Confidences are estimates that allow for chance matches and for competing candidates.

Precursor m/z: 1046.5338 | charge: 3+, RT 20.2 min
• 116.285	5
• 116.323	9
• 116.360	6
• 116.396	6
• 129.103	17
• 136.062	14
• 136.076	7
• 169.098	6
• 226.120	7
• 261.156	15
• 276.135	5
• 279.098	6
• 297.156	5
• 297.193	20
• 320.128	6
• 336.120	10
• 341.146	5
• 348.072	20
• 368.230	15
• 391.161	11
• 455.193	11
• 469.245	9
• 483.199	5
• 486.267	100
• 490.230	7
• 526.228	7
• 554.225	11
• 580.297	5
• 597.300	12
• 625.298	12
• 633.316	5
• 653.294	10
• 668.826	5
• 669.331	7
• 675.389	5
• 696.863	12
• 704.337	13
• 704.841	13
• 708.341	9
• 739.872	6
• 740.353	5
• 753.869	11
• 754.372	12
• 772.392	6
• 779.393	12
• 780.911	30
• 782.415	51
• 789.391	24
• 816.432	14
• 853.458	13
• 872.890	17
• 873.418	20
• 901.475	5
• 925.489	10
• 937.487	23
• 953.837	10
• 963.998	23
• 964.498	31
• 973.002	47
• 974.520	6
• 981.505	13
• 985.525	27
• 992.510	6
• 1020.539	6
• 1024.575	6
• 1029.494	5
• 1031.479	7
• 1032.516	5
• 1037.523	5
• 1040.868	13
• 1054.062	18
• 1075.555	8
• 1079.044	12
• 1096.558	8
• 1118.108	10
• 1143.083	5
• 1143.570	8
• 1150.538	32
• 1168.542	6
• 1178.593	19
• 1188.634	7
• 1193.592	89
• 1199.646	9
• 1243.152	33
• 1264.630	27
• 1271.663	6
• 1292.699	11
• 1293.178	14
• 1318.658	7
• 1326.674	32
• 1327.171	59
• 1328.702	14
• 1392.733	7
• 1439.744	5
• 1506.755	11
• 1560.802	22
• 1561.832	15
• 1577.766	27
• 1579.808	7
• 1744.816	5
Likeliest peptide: YDGFAVSYKHPAAVAPAKAPDQAPAQPQNK
Conf.: 0.99
Intensity explained: 78% | Backbone bonds with an ion: 20 of 29 | From protein: Tetratricopeptide repeat protein (Amuc_0543, B2UP11) | Location: 310-339 | Organism: Akkermansia muciniphila | Observed mass: 3136.580 Da | Residues the ladder does not order: Y1-D2, F4-A5, P11-A12, P16-A17, P20-D21, P24-Q26, P27-Q28, N29-K30
Peak assignments: [(261.16, "y2"), (486.27, "y4"), (782.42, "y7"), (853.46, "y8"), (981.51, "y9"), (1193.59, "y11"), (597.30, "y11++"), (1264.63, "y12"), (1392.73, "y13"), (696.86, "y13++"), (1560.80, "y15"), (780.91, "y15++"), (816.43, "y16++"), (901.48, "y18++"), (985.53, "y20++"), (1054.06, "y21++"), (1118.11, "y22++"), (1199.65, "y23++"), (1243.15, "y24++"), (1292.70, "y25++"), (953.84, "y28+++"), (279.10, "b2"), (336.12, "b3"), (554.23, "b5"), (653.29, "b6"), (1031.48, "b9"), (1168.54, "b10"), (668.83, "b12++"), (704.34, "b13++"), (1506.76, "b14"), (753.87, "b14++"), (1577.77, "b15"), (789.39, "b15++"), (937.49, "b18++"), (973.00, "b19++"), (1079.04, "b21++"), (1143.08, "b22++"), (1178.59, "b23++"), (1326.67, "b26++"), (129.10, "y1-H2O"), (469.25, "y4-NH3"), (964.50, "y9-NH3"), (772.39, "y15-NH3++"), (1150.54, "b10-H2O"), (964.00, "b19-H2O++"), (526.23, "a5"), (625.30, "a6"), (1040.87, "prec-NH3+++"), (169.10, "internal PA"), (226.12, "internal QP"), (276.14, "internal GFA"), (297.16, "internal QAP"), (297.19, "internal PAK"), (341.15, "internal PDQ"), (368.23, "internal APAK"), (391.16, "internal DGFA"), (136.08, "Imm-Y"), (669.33, "b12++ isotope"), (704.84, "b13++ isotope"), (754.37, "b14++ isotope"), (1327.17, "b26++ isotope")]

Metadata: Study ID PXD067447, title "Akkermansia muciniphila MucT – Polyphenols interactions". The material is from Akkermansia muciniphila ATCC BAA-835. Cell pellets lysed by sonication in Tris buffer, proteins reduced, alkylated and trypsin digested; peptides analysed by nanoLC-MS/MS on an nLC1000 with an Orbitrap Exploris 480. Sample conditions: strain: MucT (ATCC BAA-835); material: cells; medium: basal medium; treatment: vehicle control; time: 21 h. Peptides were generated by digestion with trypsin. Run on Orbitrap Exploris 480, fragmented with HCD.